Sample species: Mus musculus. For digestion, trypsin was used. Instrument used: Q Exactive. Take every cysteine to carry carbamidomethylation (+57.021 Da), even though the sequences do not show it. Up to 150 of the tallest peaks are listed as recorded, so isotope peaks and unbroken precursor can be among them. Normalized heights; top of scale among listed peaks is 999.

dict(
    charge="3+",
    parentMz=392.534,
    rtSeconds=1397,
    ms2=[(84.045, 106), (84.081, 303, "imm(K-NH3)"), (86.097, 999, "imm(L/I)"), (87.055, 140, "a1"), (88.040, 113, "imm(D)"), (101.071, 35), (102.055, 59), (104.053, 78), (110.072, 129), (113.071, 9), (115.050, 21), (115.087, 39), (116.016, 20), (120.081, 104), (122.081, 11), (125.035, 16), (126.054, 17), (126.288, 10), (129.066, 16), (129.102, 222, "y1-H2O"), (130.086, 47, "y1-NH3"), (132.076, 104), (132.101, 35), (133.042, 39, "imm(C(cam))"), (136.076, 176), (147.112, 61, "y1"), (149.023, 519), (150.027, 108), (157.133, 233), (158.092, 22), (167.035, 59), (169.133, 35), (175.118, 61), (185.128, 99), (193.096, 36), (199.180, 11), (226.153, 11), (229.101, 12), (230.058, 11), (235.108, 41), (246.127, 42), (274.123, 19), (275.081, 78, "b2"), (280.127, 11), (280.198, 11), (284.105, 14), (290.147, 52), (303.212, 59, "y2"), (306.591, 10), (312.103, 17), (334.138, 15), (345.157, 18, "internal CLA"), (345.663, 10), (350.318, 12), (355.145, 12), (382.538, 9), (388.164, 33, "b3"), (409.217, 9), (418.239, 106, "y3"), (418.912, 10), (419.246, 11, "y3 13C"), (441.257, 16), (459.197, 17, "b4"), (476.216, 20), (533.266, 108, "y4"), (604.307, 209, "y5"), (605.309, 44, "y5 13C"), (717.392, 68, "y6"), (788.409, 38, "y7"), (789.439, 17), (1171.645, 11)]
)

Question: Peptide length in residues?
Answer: It has 10 residues.

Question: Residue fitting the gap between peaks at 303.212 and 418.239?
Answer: The gap equals 115.027 and corresponds to aspartate (D), which has a residue mass of 115.027.

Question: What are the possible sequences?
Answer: {"NCLALADDRK": "firm, 99%"}